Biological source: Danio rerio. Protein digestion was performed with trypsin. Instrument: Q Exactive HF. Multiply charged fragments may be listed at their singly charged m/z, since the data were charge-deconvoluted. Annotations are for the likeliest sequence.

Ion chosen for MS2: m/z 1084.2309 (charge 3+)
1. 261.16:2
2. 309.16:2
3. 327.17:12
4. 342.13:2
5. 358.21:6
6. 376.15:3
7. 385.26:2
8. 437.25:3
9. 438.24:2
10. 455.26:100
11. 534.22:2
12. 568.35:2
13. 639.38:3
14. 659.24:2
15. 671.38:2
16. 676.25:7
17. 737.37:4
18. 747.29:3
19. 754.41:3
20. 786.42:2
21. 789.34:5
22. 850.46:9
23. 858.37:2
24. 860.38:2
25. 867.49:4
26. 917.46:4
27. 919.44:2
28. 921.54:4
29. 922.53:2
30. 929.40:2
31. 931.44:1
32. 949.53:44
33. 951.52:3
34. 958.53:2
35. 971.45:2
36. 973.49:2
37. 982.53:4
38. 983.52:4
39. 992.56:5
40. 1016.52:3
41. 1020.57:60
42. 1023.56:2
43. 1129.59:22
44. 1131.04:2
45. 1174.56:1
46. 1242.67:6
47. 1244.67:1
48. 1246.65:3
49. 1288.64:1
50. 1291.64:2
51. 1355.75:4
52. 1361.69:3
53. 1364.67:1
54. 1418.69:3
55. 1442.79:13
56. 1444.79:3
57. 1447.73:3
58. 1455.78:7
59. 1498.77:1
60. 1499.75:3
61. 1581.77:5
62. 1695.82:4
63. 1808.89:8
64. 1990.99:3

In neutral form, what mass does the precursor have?
3249.671 Da, the result of (m/z minus 1.00728) times 3.

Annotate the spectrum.
261.16 = y2 | 358.21 = y3 | 455.26 = y4 | 568.35 = y5 | 639.38 = y6 | 754.41 = y7 | 867.49 = y8 | 982.53 = y9 | 1129.59 = y10 | 1242.67 = y11 | 1355.75 = y12 | 1442.79 = y13 | 737.37 = b6 | 850.46 = b7 | 949.53 = b8 | 1020.57 = b9 | 1246.65 = b11 | 1361.69 = b12 | 1418.69 = b13 | 1581.77 = b14 | 1695.82 = b15 | 1808.89 = b16 | 437.25 = y4-H2O | 438.24 = y4-NH3 | 1990.99 = b18-H2O | 921.54 = a8 | 992.56 = a9 | 309.16 = int(PPN) | 342.13 = int(PED) | 676.25 = int(PEDGYN)

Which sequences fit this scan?
- RVYGNFLVAPEDGYNISLLFDLDALPPNK (99%)

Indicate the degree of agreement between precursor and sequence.
The expected m/z is 1084.2309, making the error 0.0 ppm.

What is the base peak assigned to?
m/z 455.26 = y4; the last 4 residues (PPNK), charge 1+.

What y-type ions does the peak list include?
y2, y3, y4, y5, y6, y7, y8, y9, y10, y11, y12 and y13.